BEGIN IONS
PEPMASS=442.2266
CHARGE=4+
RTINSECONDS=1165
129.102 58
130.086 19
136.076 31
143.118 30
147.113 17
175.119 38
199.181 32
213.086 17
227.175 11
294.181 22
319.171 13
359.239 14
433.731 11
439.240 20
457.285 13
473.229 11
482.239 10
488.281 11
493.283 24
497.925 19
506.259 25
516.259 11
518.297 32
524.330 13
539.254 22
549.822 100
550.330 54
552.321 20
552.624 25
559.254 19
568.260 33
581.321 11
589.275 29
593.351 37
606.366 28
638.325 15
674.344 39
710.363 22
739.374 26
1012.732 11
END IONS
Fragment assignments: 175.119 [y1 +R]; 319.171 [y3 +GS]; 482.239 [y4 +Y]; 539.254 [y5 +G]; 638.325 [y6 +V]; 739.374 [y7 +T]; 568.260 [y11^2]; 518.297 [b4]; 473.229 [y9-H2O^2]; 559.254 [y11-H2O^2]; 136.076 [imm(Y)]
Best hit: KIEFIGDSHTVGYGSR
Confidence: 0.99
Elemental formula: C78H120N22O25 | Calculated monoisotopic mass: 1764.8795 Da | Mass error: -1.2 ppm | Intensity explained: 25% | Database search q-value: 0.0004 | Protein: Endoglucanase E (CCNA_02538, A0A0H3CAX0) | Residues: 135-150 | Measured neutral mass: 1764.877 Da

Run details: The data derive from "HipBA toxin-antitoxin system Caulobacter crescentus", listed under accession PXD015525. The material is from Caulobacter vibrioides NA1000. Sample details: strain: NA1000; material: cells; genotype: wild type; time: exponential phase; medium: PYE; extract: SCX fraction, IMAC phosphopeptide enrichment. The digesting enzyme was trypsin. Note that the data were acquired on Q Exactive with HCD fragmentation.